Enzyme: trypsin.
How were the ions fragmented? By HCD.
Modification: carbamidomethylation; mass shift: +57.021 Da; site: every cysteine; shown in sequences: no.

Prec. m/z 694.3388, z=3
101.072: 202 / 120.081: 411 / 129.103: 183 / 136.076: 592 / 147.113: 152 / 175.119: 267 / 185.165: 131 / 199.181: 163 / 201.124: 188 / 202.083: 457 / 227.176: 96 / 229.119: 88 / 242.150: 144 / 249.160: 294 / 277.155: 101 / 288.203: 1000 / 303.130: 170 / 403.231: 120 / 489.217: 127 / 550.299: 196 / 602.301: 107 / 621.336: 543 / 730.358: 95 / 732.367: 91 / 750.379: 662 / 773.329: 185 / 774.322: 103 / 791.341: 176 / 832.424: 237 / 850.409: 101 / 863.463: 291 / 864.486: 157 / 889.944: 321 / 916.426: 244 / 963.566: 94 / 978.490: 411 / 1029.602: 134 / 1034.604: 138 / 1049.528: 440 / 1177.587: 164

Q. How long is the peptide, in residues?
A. It has 18 residues.

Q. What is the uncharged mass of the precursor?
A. In daltons, 2079.995, from (m/z − 1.00728) × 3.

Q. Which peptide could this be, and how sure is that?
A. SNTPPMYLQADIEAFDIR
Reliability: 0.99

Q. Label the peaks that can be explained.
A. Q immonium 101.072, F immonium 120.081, Y immonium 136.076, y(1) 175.119, DI-CO internal 201.124, b(2) 202.083, DI internal 229.119, LQ internal 242.150, YL-CO internal 249.160, YL internal 277.155, y(2) 288.203, b(3) 303.130, y(3) 403.231, PPMY internal 489.217, y(4) 550.299, PPMYL internal 602.301, y(5) 621.336, PPMYLQ internal 730.358, y(6)-H2O 732.367, y(6) 750.379, b(7)-H2O 773.329, b(7) 791.341, y(7) 863.463, y(15)++ 889.944, y(8) 978.490, y(9) 1049.528, y(10) 1177.587

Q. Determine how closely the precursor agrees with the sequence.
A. The m/z should be 694.3385 in theory, so the error is +0.5 ppm.

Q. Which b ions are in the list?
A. b2, b3 and b7.

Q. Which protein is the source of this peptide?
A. N(6)-adenosine-methyltransferase non-catalytic subunit METTL14 (METTL14, Q9HCE5), residues 163 to 180.